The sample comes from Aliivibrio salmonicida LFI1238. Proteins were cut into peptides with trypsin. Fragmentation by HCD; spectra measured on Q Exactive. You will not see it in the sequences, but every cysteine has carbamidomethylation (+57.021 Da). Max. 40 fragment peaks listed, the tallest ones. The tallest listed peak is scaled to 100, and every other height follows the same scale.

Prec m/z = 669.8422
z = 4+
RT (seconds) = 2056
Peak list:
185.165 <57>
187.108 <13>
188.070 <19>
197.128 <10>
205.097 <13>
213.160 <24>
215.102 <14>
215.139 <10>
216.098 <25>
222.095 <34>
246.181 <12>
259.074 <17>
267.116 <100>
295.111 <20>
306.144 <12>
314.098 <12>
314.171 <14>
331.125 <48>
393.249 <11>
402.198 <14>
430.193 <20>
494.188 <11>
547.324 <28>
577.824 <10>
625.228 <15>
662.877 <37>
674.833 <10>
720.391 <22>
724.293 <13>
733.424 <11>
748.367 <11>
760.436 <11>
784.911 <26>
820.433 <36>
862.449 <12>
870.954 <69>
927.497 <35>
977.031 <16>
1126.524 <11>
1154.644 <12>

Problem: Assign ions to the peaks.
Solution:
internal VI-28: 185.165
internal DV-28: 187.108
y3(2+): 197.128
internal VI: 213.160
internal DV: 215.102
internal IT: 215.139
internal SQ: 216.098
y2: 246.181
a2: 267.116
b2: 295.111
internal DVV: 314.171
internal SQD: 331.125
y3: 393.249
internal SQDV: 430.193
internal YSQD: 494.188
y10(2+): 577.824
b5: 625.228
y12(2+): 662.877
y13(2+): 720.391
b6: 724.293
y7: 760.436
y14(2+): 784.911
y15(2+): 820.433
y16-17(2+): 862.449
y16(2+): 870.954
y17(2+): 927.497
y18(2+): 977.031
y10: 1154.644

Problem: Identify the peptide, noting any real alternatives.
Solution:
* MYSQDVVITAEN(+0.98)GLHTRPAAQFVK (confidence 99%)

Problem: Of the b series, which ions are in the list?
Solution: b2, b5 and b6.

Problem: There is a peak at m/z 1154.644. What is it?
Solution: You are looking at y10 at m/z 1154.644, which corresponds to the last 10 residues (HTRPAAQFVK), charge 1+.